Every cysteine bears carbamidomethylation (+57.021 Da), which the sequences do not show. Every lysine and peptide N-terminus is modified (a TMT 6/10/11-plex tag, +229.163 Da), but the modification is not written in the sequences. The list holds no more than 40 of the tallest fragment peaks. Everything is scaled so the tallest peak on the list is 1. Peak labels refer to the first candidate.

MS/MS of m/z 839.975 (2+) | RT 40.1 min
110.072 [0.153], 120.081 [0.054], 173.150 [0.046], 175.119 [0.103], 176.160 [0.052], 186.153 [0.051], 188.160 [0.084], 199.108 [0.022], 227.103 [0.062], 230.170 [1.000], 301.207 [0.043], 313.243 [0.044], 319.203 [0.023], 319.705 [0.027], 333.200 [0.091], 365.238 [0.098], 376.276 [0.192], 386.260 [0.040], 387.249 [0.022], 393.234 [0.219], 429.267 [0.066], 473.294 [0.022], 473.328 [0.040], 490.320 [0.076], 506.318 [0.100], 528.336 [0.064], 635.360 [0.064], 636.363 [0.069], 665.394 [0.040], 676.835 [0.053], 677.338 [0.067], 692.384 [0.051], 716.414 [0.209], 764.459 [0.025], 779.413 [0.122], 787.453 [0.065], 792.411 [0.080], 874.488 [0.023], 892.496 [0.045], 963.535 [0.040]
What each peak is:
y1 +K 376.276
y2 +N 490.320
y4 +PE 716.414
y5 +A 787.453
b1 +Y 393.234
b2 +L 506.318
b3 +E 635.360
b4 +G 692.384
b5 +S 779.413
b6 +I 892.496
b7 +A 963.535
y2-17 473.294
b6-18 874.488
a1 365.238
whole tag 230.170
Possible identities:
1. YLEGSIAPENK (prob. 99%)
Modified residues: only the fixed ones
Formula: C70[13C]8H125N15[15N]2O23
Intensity explained: 62%
Bonds covered: 9 of 10
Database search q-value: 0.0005
Protein: Peroxisomal ATPase PEX6 (Pex6, Q99LC9)
Protein positions: 297-307
Observed mass: 1677.935 Da
Order not fixed by the main ion series: P8-E9

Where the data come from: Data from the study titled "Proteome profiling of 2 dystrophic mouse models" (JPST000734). The sample comes from Mus musculus. Digestion protease: trypsin. MS/MS on Q Exactive, fragmentation by HCD.